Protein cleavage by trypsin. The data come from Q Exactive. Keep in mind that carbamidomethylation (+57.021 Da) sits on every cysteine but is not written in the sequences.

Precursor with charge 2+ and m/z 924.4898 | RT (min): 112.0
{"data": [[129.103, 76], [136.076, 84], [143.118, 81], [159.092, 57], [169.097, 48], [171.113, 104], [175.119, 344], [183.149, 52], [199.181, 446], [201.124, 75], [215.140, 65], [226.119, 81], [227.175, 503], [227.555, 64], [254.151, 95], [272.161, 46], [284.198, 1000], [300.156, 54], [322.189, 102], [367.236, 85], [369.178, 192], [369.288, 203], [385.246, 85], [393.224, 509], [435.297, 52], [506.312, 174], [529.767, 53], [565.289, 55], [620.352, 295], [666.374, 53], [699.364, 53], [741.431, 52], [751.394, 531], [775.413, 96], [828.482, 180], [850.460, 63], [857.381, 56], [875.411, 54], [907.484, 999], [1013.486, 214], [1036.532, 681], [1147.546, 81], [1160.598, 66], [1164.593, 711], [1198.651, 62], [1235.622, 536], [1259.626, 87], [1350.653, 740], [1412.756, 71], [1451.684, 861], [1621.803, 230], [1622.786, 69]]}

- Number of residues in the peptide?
  Length: 17 residues.

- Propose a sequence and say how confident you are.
  LLGLTDAQEGVMNIAFR - 0.99

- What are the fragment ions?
  int(LG-CO) = 143.118 | int(LG) = 171.113 | y1 = 175.119 | a2 = 199.181 | int(LT) = 215.140 | b2 = 227.175 | int(GLT-H2O) = 254.151 | int(GLT) = 272.161 | b3 = 284.198 | y2 = 322.189 | int(LGLT) = 385.246 | y3 = 393.224 | y4 = 506.312 | y5 = 620.352 | b7-H2O = 666.374 | y6 = 751.394 | y7 = 850.460 | y8 = 907.484 | y9 = 1036.532 | y10-NH3 = 1147.546 | y10 = 1164.593 | y11 = 1235.622 | y12 = 1350.653 | y13 = 1451.684 | y15 = 1621.803

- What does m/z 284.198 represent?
  Identity of m/z 284.198: b3 - the first 3 residues (LLG), charge 1+.

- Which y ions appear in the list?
  y1, y2, y3, y4, y5, y6, y7, y8, y9, y10, y11, y12, y13 and y15.

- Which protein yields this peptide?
  Helicase HerA-like C-terminal domain-containing protein (Pden_1380, A1B1T7), residues 136 to 152.

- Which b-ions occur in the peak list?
  b2 and b3.